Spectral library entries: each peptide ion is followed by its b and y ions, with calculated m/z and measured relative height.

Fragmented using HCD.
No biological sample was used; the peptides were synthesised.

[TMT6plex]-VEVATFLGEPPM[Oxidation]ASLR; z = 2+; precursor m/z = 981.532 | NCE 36
> 175.119 / 24 "y1"
> 288.203 / 8 "y2"
> 329.239 / 45 "b1"
> 375.235 / 4 "y3"
> 446.272 / 11 "y4"
> 458.281 / 100 "b2"
> 557.350 / 56 "b3"
> 628.387 / 55 "b4"
> 690.360 / 3 "y6"
> 729.434 / 40 "b5"
> 787.413 / 21 "y7"
> 876.503 / 33 "b6"
> 989.587 / 29 "b7"
> 1046.608 / 20 "b8"
> 1086.561 / 3 "y10"
> 1175.651 / 43 "b9"
> 1233.630 / 3 "y11"
> 1272.704 / 15 "b10"
> 1334.677 / 3 "y12"
> 1405.714 / 3 "y13"

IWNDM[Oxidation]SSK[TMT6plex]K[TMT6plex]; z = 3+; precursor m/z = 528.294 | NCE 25
> 300.171 / 21 "b2"
> 367.270 / 2 "y2(2+)"
> 376.276 / 5 "y1"
> 410.786 / 4 "y3(2+)"
> 414.214 / 3 "b3"
> 454.302 / 11 "y4(2+)"
> 529.241 / 1 "b4"
> 585.334 / 21 "y6(2+)"
> 642.355 / 100 "y7(2+)"
> 735.395 / 14 "y8(2+)"

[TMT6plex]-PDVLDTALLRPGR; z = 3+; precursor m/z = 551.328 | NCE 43
> 165.100 / 2 "y3(2+)"
> 175.119 / 50 "y1"
> 232.140 / 4 "y2"
> 243.151 / 3 "y4(2+)"
> 299.693 / 6 "y5(2+)"
> 327.223 / 1 "b1"
> 329.193 / 100 "y3"
> 391.753 / 10 "y7(2+)"
> 485.294 / 5 "y4"
> 499.791 / 5 "y9(2+)"
> 541.318 / 91 "b3"
> 598.378 / 8 "y5"
> 605.867 / 32 "y11(2+)"
> 654.402 / 28 "b4"
> 662.395 / 3 "b10(2+)"
> 663.380 / 5 "y12(2+)"
> 711.462 / 8 "y6"
> 739.432 / 8 "b12(2+)"
> 769.429 / 67 "b5"
> 782.500 / 5 "y7"
> 870.477 / 16 "b6"
> 883.547 / 9 "y8"
> 941.514 / 13 "b7"
> 998.574 / 5 "y9"
> 1054.598 / 6 "b8"
> 1111.658 / 4 "y10"
> 1325.754 / 1 "y12"

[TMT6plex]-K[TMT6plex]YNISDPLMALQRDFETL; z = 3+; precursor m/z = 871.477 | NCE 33
> 132.102 / 1 "y1"
> 233.150 / 5 "y2"
> 294.218 / 1 "b1(2+)"
> 375.749 / 2 "b2(2+)"
> 432.771 / 9 "b3(2+)"
> 489.313 / 7 "b4(2+)"
> 532.829 / 7 "b5(2+)"
> 587.428 / 1 "b1"
> 590.342 / 100 "b6(2+)"
> 638.869 / 6 "b7(2+)"
> 695.411 / 15 "b8(2+)"
> 760.931 / 7 "b9(2+)"
> 780.389 / 2 "y6"
> 796.450 / 9 "b10(2+)"
> 852.992 / 1 "b11(2+)"
> 864.534 / 1 "b3"
> 908.447 / 3 "y7"
> 1021.531 / 5 "y8"
> 1064.651 / 1 "b5"
> 1092.568 / 7 "y9"
> 1179.677 / 7 "b6"
> 1190.640 / 3 "b16(2+)"
> 1223.609 / 5 "y10"
> 1336.693 / 1 "y11"
> 1433.746 / 17 "y12"
> 1635.805 / 1 "y14"

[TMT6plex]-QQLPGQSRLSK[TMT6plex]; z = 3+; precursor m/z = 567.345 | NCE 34
> 358.229 / 55 "b1"
> 366.750 / 3 "y4(2+)"
> 376.276 / 18 "y1"
> 410.266 / 2 "y5(2+)"
> 463.308 / 45 "y2"
> 474.295 / 2 "y6(2+)"
> 486.287 / 100 "b2"
> 551.333 / 33 "y8(2+)"
> 562.822 / 10 "b8(2+)"
> 576.392 / 36 "y3"
> 599.371 / 75 "b3"
> 607.875 / 11 "y9(2+)"
> 662.880 / 5 "b10(2+)"
> 671.904 / 38 "y10(2+)"
> 696.424 / 2 "b4"
> 753.446 / 13 "b5"
> 881.504 / 9 "b6"
> 968.536 / 4 "b7"
> 1004.605 / 5 "y7"
> 1101.658 / 46 "y8"
> 1214.742 / 4 "y9"
> 1342.800 / 4 "y10"